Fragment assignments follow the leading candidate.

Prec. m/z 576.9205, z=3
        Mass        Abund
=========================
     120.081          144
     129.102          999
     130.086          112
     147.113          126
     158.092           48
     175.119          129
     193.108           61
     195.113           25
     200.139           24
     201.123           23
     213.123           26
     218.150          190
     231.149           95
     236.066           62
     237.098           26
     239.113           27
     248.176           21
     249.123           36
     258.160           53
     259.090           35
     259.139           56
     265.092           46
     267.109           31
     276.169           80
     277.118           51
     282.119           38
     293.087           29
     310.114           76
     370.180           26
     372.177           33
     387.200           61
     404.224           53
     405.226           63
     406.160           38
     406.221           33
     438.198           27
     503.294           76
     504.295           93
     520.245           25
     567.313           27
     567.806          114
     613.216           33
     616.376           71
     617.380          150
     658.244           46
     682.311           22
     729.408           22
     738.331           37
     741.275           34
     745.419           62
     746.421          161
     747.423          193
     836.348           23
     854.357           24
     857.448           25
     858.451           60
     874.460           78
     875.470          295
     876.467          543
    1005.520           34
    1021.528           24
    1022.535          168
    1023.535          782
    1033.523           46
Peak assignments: y1 at 147.11 | y2 at 218.15 | y6 at 738.33 | y7(2+) at 438.20 | b2 at 310.11 | b5 at 613.22 | b6 at 741.28 | b7 at 854.36 | y1-18 at 129.10 | y1-17 at 130.09 | y2-18 at 200.14 | y2-17 at 201.12 | b7-18 at 836.35 | a2 at 282.12 | F immonium at 120.08
Top candidate: [Carbamidomethyl]-DHTSDQLHEEFDAK
Match confidence: less likely, 25%
Not ruled out: DH[Carbamidomethyl]TSDQLHEEFDAK, less likely, 10%; other, more likely than not, 65%
Too few site-determining ions to place the modification firmly.

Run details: In terms of species, the sample is from Escherichia coli. The digest was prepared with trypsin. Fragment spectra were generated by HCD and measured on Q Exactive.